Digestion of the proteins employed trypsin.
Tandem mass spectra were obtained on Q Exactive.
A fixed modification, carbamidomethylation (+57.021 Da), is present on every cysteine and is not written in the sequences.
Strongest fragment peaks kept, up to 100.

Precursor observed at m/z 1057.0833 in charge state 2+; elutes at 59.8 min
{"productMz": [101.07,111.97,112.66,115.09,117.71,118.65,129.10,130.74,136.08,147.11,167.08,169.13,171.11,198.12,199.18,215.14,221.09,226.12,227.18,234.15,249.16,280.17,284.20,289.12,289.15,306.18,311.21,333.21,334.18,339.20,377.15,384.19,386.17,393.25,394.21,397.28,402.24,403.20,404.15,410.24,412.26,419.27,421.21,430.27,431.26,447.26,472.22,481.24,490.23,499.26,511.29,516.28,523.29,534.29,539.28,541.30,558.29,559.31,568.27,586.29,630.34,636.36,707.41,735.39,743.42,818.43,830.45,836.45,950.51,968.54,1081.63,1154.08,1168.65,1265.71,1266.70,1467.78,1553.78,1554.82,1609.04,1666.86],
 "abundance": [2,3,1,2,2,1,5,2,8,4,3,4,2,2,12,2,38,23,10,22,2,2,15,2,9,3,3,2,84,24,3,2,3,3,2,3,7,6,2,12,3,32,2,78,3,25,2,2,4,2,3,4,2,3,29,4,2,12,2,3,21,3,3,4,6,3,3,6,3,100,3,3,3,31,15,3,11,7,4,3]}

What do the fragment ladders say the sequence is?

The precursor is at m/z 1057.0833, its charge is 2+, and its neutral mass is 2112.152 Da.

y fragments, read from the C-terminus, starting with one water and one proton (19.018):
y1 147.11: +128.09 = K
y2 234.15: +87.04 = S
y3 333.21: +99.06 = V
y4 430.27: +97.06 = P
y5 559.31: +129.04 = E
y6 630.34: +71.03 = A
y7 743.42: +113.08 = L/I
y9 968.54: +225.12 = a gap consistent with P + Q
y10 1081.63: +113.09 = L/I
y11 1168.65: +87.02 = S
y12 1265.71: +97.06 = P
Last y ion to MH+: 847.45 = a gap (residues unknown)

Reading the b ions from the N-terminus, with a proton (1.007) as the start:
b2 221.09: +220.08 = a gap consistent with G + Y
b3 334.18: +113.09 = L/I
b4 447.26: +113.08 = L/I

Given the precursor mass, the b ion at 447.26 and the y ion at 1265.71 break bonds that are 401.20 apart: a gap (residues unknown)

Putting the steps together: [gap 220.08]LL[gap 401.20]PSL[gap 225.12]LAEPVSK. This is not a full sequence. L is written for L/I.

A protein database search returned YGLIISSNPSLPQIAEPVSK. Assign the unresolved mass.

220.08 = YG (calculated 220.085)
401.20 = ISSN (calculated 401.191)
225.12 = PQ (calculated 225.111)
Its calculated mass is 2112.147 Da, and the precursor gives 2112.152.

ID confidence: very likely, 95%
Peaks accounted for: 968.54 y9; 334.18 b3; 430.27 y4; 221.09 b2; 419.27 a4; 1265.71 y12; 539.28 internal PQIAE; 447.26 b4; 339.20 internal LPQ; 226.12 internal PQ; 234.15 y2; 630.34 y6; 284.20 internal GLI; 559.31 y5; 410.24 internal PQIA; 199.18 internal LI-CO; 227.18 internal LI; 136.08 Imm-Y; 743.42 y7; 129.10 y1-H2O; 541.30 y5-H2O; 147.11 y1; 1081.63 y10; 412.26 y4-H2O; 1666.86 b16-NH3; 397.28 internal GLII; 1168.65 y11; 306.18 a3; 333.21 y3; 289.12 internal SSN; 198.12 internal PQ-CO; 171.11 internal GL; 101.07 Imm-Q; 523.29 internal PSLPQ